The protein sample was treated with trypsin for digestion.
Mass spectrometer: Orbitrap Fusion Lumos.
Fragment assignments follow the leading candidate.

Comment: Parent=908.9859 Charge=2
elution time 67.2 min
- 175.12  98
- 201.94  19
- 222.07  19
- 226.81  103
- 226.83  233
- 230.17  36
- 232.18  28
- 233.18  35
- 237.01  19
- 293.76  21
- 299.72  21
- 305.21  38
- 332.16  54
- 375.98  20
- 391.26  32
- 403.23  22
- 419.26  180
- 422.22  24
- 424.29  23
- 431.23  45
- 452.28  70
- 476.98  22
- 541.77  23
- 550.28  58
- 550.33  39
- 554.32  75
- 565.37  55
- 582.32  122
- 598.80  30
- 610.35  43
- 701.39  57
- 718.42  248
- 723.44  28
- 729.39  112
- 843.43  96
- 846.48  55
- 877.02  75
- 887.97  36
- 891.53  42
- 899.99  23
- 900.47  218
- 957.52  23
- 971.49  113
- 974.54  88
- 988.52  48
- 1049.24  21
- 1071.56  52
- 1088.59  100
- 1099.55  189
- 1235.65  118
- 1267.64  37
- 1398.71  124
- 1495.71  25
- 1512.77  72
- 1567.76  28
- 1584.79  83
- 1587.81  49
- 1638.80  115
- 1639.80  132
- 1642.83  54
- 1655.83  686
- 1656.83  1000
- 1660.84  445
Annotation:
  175.12 y1
  305.21 intact tag
  332.16 PAY internal
  391.26 a1
  419.26 b1
  431.23 PAYV internal
  550.33 y4
  554.32 a2
  582.32 b2
  701.39 a3
  718.42 y6
  729.39 b3
  843.43 b4
  846.48 y7
  899.99 precursor-18(2+)
  900.47 precursor-17(2+)
  957.52 y8-17
  971.49 b5
  974.54 y8
  1071.56 y9-17
  1088.59 y9
  1099.55 b6
  1235.65 y10
  1267.64 b8
  1398.71 y11
Peptide call: [TMTpro]-NYFNQQPAYVLR, probability 0.99
Molecular formula: C78[13C]7H126N20[15N]2O22 | Theoretical neutral mass: 1815.9593 Da | Precursor error: -1.1 ppm | Matched intensity: 38% | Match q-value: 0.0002